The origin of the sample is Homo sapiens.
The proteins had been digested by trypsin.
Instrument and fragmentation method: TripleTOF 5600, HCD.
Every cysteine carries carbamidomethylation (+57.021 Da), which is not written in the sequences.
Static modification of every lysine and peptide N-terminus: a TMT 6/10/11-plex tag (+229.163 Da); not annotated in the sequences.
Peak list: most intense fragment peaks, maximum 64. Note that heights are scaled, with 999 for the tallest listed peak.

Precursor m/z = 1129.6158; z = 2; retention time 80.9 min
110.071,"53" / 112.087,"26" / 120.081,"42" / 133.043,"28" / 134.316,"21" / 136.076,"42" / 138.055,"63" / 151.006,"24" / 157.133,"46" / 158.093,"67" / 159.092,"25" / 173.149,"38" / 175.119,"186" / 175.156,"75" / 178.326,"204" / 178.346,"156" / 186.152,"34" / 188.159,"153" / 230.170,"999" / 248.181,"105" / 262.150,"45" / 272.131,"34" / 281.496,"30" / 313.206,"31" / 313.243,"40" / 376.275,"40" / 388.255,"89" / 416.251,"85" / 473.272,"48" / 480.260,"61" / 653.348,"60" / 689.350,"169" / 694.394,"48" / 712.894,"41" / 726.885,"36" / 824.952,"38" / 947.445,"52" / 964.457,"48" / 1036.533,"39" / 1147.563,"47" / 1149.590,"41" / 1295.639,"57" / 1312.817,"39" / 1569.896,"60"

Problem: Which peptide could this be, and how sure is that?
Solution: WGTDEEKFITIFGTR (99%)

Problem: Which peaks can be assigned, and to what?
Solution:
112.087: imm R-NH3
120.081: imm F
158.093: y1-NH3
159.092: imm W
175.119: y1
230.170: intact tag
388.255: a1
416.251: b1
473.272: b2
480.260: y4
689.350: b4
694.394: y6
947.445: b6
1569.896: y11

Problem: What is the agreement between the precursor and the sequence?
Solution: m/z calculated: 1129.6147. Resulting error: +1.0 ppm.